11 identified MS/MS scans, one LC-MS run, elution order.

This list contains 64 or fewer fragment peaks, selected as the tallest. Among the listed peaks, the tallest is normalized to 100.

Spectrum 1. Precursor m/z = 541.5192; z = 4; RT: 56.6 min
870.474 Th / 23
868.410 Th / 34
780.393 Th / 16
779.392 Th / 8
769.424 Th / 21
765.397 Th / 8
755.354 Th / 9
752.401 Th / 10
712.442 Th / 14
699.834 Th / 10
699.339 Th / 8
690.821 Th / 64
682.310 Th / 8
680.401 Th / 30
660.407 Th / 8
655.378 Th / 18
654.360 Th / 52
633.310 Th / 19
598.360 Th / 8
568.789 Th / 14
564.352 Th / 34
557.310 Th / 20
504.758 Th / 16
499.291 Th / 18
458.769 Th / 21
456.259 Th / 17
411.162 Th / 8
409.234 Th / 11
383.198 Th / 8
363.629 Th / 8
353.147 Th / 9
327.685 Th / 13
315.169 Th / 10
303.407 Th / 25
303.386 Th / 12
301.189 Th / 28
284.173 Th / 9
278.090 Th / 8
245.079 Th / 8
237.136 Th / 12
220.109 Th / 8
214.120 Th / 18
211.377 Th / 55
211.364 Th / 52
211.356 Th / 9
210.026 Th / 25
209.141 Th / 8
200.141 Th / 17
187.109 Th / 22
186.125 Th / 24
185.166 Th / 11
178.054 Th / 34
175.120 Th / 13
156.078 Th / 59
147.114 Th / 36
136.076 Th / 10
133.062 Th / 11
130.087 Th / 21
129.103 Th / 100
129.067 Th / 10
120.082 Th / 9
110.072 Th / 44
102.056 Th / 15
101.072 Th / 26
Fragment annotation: 156.078: y1 +H, 284.173: y2 +K, 456.259: y4 +TA, 557.310: y5 +T, 654.360: y6 +P, 327.685: y6++, 504.758: b8++, 568.789: b9++ +Q, 633.310: b10++ +E, 690.821: b11++ +D, 765.397: y7-NH3, 383.198: y7-NH3++, 682.310: b11-NH3++, 301.189: int TAK, 499.291: int PTTAK, 101.072: Imm-Q, 102.056: Imm-E, 110.072: Imm-H
Proposed sequence: RGPRPWEEQEDQPTTAKH selected as M+1
Confidence in the match: 0.98
Elemental formula: C92H140N30O31
Monoisotopic mass: 2161.0301 Da
Cleavages seen: 9 of 17
Measured neutral mass: 2162.048 Da (M+1 peak)

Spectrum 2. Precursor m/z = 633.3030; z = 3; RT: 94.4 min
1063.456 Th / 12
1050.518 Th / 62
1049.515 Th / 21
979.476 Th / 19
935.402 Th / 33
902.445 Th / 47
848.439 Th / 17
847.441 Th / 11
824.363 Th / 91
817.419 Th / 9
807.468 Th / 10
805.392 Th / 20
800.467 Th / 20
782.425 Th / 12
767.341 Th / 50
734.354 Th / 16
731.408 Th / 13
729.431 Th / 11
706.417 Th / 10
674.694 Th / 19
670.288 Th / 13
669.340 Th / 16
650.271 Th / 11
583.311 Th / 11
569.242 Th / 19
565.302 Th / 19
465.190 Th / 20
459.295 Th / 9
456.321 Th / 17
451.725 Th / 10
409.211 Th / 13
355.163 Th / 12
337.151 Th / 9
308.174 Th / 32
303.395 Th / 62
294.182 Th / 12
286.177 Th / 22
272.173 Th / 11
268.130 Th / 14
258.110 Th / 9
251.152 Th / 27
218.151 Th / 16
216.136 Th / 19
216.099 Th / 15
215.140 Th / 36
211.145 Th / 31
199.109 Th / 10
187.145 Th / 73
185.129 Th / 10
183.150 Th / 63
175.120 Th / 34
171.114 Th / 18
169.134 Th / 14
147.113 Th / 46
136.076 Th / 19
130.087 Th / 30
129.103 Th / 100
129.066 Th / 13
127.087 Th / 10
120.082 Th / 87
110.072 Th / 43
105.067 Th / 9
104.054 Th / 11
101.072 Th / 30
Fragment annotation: 147.113: y1 +K, 409.211: y3 +FD, 569.242: y4 +C(cam), 670.288: y5 +T, 767.341: y6 +P, 824.363: y7 +G, 211.145: b2 +PL, 583.311: b6, 817.419: b8 +FS, 129.103: y1-H2O, 130.087: y1-NH3, 935.402: y8-NH3, 1063.456: y9-NH3, 565.302: b6-H2O, 183.150: a2, 101.072: Imm-Q, 120.082: Imm-F
Proposed sequence: PLPTSSFSQQGPTC(cam)FDK selected as M+1
Confidence in the match: 0.99
Elemental formula: C83H125N21O28S
Monoisotopic mass: 1895.8724 Da
Cleavages seen: 9 of 16
Measured neutral mass: 1896.887 Da (M+1 peak)

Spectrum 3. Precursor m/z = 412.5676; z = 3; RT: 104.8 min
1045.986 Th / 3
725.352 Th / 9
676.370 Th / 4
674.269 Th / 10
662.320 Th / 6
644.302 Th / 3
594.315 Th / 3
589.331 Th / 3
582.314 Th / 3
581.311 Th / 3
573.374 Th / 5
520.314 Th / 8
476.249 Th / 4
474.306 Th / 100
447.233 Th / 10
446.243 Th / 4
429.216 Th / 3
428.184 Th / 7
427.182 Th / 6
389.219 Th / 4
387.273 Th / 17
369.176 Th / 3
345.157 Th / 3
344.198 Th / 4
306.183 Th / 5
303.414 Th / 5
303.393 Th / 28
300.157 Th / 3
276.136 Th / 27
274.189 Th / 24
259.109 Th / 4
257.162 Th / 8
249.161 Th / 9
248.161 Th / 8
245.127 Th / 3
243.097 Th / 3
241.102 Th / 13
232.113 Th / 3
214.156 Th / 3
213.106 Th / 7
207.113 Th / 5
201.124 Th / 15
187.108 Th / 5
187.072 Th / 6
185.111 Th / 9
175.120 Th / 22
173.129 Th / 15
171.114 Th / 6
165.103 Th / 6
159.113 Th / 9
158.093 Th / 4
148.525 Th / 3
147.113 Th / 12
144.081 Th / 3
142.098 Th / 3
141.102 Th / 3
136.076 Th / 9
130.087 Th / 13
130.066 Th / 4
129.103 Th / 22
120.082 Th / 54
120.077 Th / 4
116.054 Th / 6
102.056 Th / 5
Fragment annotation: 175.120: y1 +R, 274.189: y2 +V, 387.273: y3 +I, 474.306: y4 +S, 573.374: y5 +V, 276.136: b2 +FQ, 389.219: b3 +L, 446.243: b4 +G, 662.320: b6 +ES, 158.093: y1-NH3, 257.162: y2-NH3, 259.109: b2-NH3, 429.216: b4-NH3, 644.302: b6-H2O, 159.113: int SV-CO, 171.114: int LG, 173.129: int SI-CO, 187.072: int GE, 187.108: int SV, 201.124: int SI, 300.157: int LGE, 102.056: Imm-E, 120.082: Imm-F
Proposed sequence: FQLGESVSIVR selected as M+1
Confidence in the match: 0.99
Elemental formula: C55H91N15O17
Monoisotopic mass: 1233.6717 Da
Cleavages seen: 8 of 10
Measured neutral mass: 1234.681 Da (M+1 peak)

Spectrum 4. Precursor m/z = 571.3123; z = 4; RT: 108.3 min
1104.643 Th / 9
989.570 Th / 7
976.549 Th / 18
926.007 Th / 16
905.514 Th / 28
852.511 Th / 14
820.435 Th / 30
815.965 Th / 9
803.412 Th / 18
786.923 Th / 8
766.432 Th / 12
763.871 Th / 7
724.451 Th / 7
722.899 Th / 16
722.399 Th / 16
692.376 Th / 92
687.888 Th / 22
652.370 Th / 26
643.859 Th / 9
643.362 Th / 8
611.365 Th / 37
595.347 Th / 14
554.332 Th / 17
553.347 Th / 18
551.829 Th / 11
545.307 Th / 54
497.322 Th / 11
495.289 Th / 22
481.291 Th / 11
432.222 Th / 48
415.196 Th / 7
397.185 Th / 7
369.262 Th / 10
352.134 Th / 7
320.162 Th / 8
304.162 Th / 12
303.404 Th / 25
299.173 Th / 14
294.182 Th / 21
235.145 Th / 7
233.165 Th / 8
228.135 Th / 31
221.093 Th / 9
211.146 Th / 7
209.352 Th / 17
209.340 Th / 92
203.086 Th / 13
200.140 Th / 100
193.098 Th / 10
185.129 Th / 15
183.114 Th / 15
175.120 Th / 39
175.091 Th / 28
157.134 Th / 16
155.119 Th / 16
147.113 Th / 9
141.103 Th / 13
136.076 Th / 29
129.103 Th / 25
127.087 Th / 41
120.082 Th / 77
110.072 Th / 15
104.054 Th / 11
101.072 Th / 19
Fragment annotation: 175.120: y1 +R, 304.162: y2 +E, 432.222: y3 +Q, 545.307: y4 +L, 692.376: y5 +F, 820.435: y6 +Q, 369.262: b3 +RLV, 497.322: b4 +Q, 611.365: b5 +N, 724.451: b6 +I, 852.511: b8 +AG, 989.570: b9 +H, 495.289: b9++, 551.829: b10++ +L, 595.347: b11++ +S, 652.370: b12++ +N, 687.888: b13++ +A, 415.196: y3-NH3, 803.412: y6-NH3, 127.087: b2-NH3++, 643.362: b12-H2O++, 643.859: b12-NH3++, 722.399: b14-H2O++, 786.923: b15-NH3++, 157.134: int IA-CO, 185.129: int IA, 200.140: int VQ-CO, 228.135: int VQ, 299.173: int NIA, 101.072: Imm-Q, 110.072: Imm-H, 120.082: Imm-F, 722.899: b14-H2O++ 13C
Proposed sequence: RLVQNIAGHLSNASQFLQER selected as M+1
Confidence in the match: 0.99
Elemental formula: C98H161N33O30
Monoisotopic mass: 2280.2087 Da
Cleavages seen: 16 of 19
Measured neutral mass: 2281.220 Da (M+1 peak)

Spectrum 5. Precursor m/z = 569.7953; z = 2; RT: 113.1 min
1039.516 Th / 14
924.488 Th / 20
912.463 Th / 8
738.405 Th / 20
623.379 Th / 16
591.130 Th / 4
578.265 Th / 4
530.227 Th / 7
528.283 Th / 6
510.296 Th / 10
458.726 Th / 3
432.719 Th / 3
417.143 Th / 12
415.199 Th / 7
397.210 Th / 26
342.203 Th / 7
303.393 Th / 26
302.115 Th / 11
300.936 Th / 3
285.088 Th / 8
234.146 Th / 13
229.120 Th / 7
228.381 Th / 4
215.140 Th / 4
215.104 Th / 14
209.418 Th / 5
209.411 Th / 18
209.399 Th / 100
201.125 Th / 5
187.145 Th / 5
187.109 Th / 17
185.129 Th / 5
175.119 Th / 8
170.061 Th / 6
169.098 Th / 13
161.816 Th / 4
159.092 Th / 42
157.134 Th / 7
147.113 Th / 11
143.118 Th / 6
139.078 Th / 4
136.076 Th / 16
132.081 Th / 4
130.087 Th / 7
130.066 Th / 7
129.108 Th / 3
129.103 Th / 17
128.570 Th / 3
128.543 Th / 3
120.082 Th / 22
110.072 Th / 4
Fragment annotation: 147.113: y1 +K, 234.146: y2 +S, 397.210: y3 +Y, 510.296: y4 +I, 623.379: y5 +I, 738.405: y6 +D, 924.488: y7 +W, 1039.516: y8 +D, 215.104: b2 +VD, 129.103: y1-H2O, 130.087: y1-NH3, 187.109: a2, 342.203: int DII, 415.199: int WDI, 417.143: int DWD, 528.283: int WDII, 530.227: int DWDI, 136.076: Imm-Y, 159.092: Imm-W
Proposed sequence: VDWDIIYSK
Confidence in the match: 0.99
Elemental formula: C54H79N11O16
Monoisotopic mass: 1137.5706 Da
Cleavages seen: 8 of 8
Measured neutral mass: 1137.576 Da
Specificity: one end was not made by the enzyme

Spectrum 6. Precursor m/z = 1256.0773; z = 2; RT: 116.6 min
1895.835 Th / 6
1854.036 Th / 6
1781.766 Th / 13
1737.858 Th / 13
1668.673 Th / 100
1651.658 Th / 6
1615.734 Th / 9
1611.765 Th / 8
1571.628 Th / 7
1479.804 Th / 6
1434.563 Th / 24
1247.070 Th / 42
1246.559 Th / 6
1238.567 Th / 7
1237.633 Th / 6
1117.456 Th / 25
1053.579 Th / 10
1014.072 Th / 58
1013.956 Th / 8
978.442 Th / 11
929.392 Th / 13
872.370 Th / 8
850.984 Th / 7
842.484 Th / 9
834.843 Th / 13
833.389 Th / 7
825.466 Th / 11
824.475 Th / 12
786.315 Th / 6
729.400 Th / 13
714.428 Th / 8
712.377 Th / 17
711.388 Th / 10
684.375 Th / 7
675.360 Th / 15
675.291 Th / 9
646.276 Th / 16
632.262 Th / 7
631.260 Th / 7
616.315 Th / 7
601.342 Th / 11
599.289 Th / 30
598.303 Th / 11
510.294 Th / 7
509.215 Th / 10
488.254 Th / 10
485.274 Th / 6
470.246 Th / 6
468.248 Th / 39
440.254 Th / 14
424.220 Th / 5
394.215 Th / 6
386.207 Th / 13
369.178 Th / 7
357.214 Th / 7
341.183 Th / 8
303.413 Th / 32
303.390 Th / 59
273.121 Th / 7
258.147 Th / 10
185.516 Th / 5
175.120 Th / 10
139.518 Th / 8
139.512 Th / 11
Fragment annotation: 175.120: y1 +R, 509.215: y4 +SSC(cam), 646.276: y5 +H, 872.370: y7 +PE, 929.392: y8 +G, 1117.456: y10 +GM, 1434.563: y13 +GME, 1571.628: y14 +H, 786.315: y14++, 1668.673: y15 +P, 834.843: y15++, 1781.766: y16 +L, 273.121: b3 +QSG, 386.207: b4 +L, 485.274: b5 +V, 616.315: b6 +M, 729.400: b7 +L, 842.484: b8 +L, 1651.658: y15-NH3, 369.178: b4-NH3, 468.248: b5-NH3, 598.303: b6-H2O, 599.289: b6-NH3, 711.388: b7-H2O, 712.377: b7-NH3, 824.475: b8-H2O, 1247.070: p-NH3++, 258.147: int SGL, 357.214: int SGLV
Proposed sequence: QSGLVMLLPHGMEGMGPEHSSC(cam)R selected as M+1
Confidence in the match: 0.99
Elemental formula: C103H168N32O33S4
Monoisotopic mass: 2509.1334 Da
Cleavages seen: 14 of 22
Measured neutral mass: 2510.140 Da (M+1 peak)

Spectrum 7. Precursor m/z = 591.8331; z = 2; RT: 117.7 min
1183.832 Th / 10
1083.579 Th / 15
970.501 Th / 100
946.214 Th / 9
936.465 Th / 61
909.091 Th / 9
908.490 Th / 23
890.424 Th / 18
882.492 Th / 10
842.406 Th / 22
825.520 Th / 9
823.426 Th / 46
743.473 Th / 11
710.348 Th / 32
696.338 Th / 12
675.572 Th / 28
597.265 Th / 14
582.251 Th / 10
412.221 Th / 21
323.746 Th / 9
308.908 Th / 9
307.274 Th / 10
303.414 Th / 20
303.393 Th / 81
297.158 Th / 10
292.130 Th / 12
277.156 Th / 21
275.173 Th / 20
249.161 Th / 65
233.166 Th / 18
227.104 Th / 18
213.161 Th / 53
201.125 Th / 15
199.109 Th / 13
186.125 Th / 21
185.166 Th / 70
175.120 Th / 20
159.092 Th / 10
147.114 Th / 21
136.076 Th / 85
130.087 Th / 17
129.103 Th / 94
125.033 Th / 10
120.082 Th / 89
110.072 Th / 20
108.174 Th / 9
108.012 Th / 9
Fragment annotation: 147.114: y1 +K, 275.173: y3 +AG, 597.265: y6 +NAD(na), 710.348: y7 +L, 823.426: y8 +L, 412.221: y8++, 970.501: y9 +F, 1083.579: y10 +L, 213.161: b2 +VL, 908.490: b8, 129.103: y1-H2O, 130.087: y1-NH3, 186.125: y2-H2O, 185.166: a2, 120.082: Imm-F
Proposed sequence: VLFLLNADAGK with a sodium ion in place of a proton (+21.982 Da) (unlocalised)
Confidence in the match: 0.90
Measured neutral mass: 1181.652 Da

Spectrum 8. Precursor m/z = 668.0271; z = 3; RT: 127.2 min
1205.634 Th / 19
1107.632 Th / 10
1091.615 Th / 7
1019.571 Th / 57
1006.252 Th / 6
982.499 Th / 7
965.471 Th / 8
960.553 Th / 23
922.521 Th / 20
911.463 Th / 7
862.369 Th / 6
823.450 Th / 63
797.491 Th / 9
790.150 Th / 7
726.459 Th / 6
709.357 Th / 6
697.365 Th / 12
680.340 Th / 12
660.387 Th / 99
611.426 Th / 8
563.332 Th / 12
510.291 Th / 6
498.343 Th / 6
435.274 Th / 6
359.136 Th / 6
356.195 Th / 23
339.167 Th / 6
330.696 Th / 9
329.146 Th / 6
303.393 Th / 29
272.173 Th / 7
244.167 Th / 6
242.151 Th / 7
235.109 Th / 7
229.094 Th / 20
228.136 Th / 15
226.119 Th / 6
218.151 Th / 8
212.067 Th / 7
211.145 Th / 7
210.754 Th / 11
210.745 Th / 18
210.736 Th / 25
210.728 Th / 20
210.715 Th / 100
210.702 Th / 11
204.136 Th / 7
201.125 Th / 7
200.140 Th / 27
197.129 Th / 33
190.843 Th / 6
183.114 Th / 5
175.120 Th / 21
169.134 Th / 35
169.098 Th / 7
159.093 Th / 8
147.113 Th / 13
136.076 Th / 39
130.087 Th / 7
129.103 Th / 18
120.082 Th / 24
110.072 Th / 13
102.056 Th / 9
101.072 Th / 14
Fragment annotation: 175.120: y1 +R, 435.274: y3 +FL, 563.332: y4 +Q, 660.387: y5 +P, 330.696: y5++, 823.450: y6 +Y, 922.521: y7 +V, 1019.571: y8 +P, 510.291: y8++, 1205.634: y10 +DA, 228.136: b2 +NL, 356.195: b3 +Q, 697.365: b6 +LNN, 911.463: b8 +VD, 982.499: b9 +A, 339.167: b3-NH3, 680.340: b6-NH3, 965.471: b9-NH3, 200.140: a2, 169.098: int AP, 169.134: int PV-CO, 197.129: int PV, 226.119: int PQ, 229.094: int NN, 242.151: int LQ, 329.146: int NVD, 101.072: Imm-Q, 120.082: Imm-F, 136.076: Imm-Y
Proposed sequence: NLQLNNVDAPVYPQFLR selected as M+1
Confidence in the match: 0.99
Elemental formula: C91H141N25O26
Monoisotopic mass: 2000.0480 Da
Cleavages seen: 12 of 16
Measured neutral mass: 2001.059 Da (M+1 peak)

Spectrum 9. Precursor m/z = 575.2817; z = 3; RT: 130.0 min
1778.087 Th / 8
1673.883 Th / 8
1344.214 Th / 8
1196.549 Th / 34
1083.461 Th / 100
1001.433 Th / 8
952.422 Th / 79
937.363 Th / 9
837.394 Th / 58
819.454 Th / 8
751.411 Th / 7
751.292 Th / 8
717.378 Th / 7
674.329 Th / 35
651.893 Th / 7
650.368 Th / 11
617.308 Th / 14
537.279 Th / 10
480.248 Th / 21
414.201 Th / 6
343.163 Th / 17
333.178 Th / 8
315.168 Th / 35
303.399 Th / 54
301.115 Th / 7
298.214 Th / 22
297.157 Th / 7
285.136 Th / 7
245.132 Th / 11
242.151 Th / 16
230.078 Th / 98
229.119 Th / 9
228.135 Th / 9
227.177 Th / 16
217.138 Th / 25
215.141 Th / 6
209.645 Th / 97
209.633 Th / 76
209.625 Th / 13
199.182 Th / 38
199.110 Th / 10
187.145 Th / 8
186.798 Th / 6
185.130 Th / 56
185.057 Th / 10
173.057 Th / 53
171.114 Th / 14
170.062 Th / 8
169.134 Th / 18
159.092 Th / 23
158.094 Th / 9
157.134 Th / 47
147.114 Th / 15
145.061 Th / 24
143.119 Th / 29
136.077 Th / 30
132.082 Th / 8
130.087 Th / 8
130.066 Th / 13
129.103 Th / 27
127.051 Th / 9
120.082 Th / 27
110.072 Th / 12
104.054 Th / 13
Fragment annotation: 147.114: y1 +K, 333.178: y3 +GE, 480.248: y4 +F, 617.308: y5 +H, 674.329: y6 +G, 837.394: y7 +Y, 952.422: y8 +D, 1083.461: y9 +M, 1196.549: y10 +I, 173.057: b2 +DG, 230.078: b3 +G, 343.163: b4 +I, 414.201: b5 +A, 129.103: y1-H2O, 130.087: y1-NH3, 315.168: y3-H2O, 145.061: a2, 143.119: int GI-CO, 157.134: int IA-CO, 171.114: int GI, 185.130: int IA, 199.182: int LI-CO, 217.138: int IM-CO, 227.177: int LI, 228.135: int GGI, 242.151: int GIA, 245.132: int IM, 285.136: int HF, 298.214: int IAL, 104.054: Imm-M, 110.072: Imm-H, 120.082: Imm-F, 136.077: Imm-Y
Proposed sequence: DGGIALIMDYGHFGEK selected as M+1
Confidence in the match: 0.99
Elemental formula: C77H115N19O24S
Monoisotopic mass: 1721.8083 Da
Cleavages seen: 13 of 15
Measured neutral mass: 1722.823 Da (M+1 peak)

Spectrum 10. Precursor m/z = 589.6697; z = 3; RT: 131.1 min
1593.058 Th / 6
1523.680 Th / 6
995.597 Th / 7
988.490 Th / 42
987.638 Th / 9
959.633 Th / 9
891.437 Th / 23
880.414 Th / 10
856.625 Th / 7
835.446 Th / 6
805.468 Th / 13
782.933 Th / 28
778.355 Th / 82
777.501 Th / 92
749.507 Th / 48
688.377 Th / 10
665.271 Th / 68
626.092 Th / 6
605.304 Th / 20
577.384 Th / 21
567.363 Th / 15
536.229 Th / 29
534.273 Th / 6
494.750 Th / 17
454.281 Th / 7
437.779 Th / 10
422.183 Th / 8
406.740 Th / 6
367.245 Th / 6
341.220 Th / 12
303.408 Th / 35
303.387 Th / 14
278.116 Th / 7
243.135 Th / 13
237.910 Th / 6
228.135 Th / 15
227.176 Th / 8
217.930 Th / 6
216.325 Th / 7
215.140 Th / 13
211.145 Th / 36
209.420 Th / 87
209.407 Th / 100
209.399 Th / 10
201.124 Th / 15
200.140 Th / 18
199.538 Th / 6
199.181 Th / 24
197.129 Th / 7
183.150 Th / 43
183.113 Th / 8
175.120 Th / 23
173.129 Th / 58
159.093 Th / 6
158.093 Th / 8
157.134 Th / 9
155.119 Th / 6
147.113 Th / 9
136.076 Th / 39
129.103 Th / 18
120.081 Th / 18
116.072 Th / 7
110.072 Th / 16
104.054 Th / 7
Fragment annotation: 175.120: y1 +R, 422.183: y3 +SC(cam), 536.229: y4 +N, 665.271: y5 +E, 778.355: y6 +L, 891.437: y7 +L, 988.490: y8 +P, 494.750: y8++, 782.933: y13++, 201.124: b2 +SL, 454.281: b4 +PR, 567.363: b5 +L, 777.501: b7 +PI, 437.779: b8++ +P, 987.638: b9 +L, 158.093: y1-NH3, 183.113: b2-H2O, 173.129: a2, 749.507: a7, 183.150: int LP-CO, 199.181: int LL-CO, 211.145: int LP, 215.140: int LE-CO, 227.176: int LL, 243.135: int LE, 367.245: int LPR, 577.384: int PRLPI
Proposed sequence: SLPRLPIPLLENSC(cam)R selected as M+2
Confidence in the match: 0.99
Elemental formula: C77H133N23O22S
Monoisotopic mass: 1763.9716 Da
Cleavages seen: 10 of 14
Measured neutral mass: 1765.987 Da (M+2 peak)

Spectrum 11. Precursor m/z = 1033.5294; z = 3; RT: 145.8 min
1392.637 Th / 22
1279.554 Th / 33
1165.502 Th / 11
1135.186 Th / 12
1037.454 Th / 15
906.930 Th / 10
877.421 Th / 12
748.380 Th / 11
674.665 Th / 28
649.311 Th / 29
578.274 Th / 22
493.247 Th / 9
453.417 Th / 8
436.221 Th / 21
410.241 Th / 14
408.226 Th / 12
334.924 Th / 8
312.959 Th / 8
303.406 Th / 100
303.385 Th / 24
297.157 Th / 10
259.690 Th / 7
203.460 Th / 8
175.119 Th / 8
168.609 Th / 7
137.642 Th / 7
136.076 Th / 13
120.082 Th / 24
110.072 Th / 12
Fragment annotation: 175.119: y1 +R, 578.274: y5, 649.311: y6 +A, 748.380: y7 +V, 877.421: y8 +E, 1037.454: y9 +C(cam), 1165.502: y10 +Q, 1279.554: y11 +N, 1392.637: y12 +L, 297.157: b3-H2O, 410.241: b4-H2O, 120.082: Imm-F, 136.076: Imm-Y
Proposed sequence: QVSLPNTAASIFVYTILNQC(cam)EVASNMAR selected as M+1
Confidence in the match: 0.85
Elemental formula: C134H217N37O43S2
Monoisotopic mass: 3096.5372 Da
Cleavages seen: 9 of 27
Measured neutral mass: 3097.566 Da (M+1 peak)

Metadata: The biological source of the sample is Drosophila melanogaster. Digestion was done with trypsin. Fragmentation type: HCD.